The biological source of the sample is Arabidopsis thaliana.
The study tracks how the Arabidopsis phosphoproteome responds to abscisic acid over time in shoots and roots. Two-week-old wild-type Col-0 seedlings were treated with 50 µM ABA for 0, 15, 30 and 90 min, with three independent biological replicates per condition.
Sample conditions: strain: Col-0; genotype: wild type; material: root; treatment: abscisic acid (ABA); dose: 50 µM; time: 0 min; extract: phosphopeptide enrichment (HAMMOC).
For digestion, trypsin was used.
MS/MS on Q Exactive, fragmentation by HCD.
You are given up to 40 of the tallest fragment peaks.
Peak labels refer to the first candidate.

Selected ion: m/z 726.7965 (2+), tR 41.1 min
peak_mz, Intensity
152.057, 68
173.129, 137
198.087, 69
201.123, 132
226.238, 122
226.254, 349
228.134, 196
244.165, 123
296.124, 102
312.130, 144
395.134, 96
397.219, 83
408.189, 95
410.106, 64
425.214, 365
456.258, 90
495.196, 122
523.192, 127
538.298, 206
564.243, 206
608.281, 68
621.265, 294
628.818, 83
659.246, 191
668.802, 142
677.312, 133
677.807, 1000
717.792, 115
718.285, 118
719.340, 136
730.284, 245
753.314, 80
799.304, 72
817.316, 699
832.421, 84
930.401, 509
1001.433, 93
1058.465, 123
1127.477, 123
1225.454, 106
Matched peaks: {"677.807": "parent-H3PO4^2", "817.316": "y7", "930.401": "y8", "425.214": "b5-H3PO4", "621.265": "y12-H3PO4^2", "730.284": "y6", "538.298": "b6-H3PO4", "564.243": "y11-H3PO4^2", "228.134": "b2", "659.246": "y5", "173.129": "int(LS-CO)", "719.340": "y7-H3PO4", "201.123": "int(LS)", "523.192": "b5", "1127.477": "y11-H3PO4", "1058.465": "y10", "244.165": "y2", "495.196": "a5", "718.285": "parent-NH3^2", "717.792": "parent-H2O^2", "1225.454": "y11", "395.134": "b3", "1001.433": "y9", "832.421": "y8-H3PO4", "753.314": "y7-CH4SO", "799.304": "y7-H2O", "410.106": "int(NS[Phospho]GA)"}
First choice: INS[Phospho]GALSATM[Oxidation]S[Phospho]PK
Certainty: good
Elemental formula: C53H95N15O26P2S
Monoisotopic mass: 1451.5769 Da
Intensity explained: 79%
Source protein: BTB/POZ domain-containing protein At5g48800 (At5g48800, Q9FKB6)
Protein positions: 510-522
Organism: Arabidopsis thaliana
Precursor neutral mass: 1451.578 Da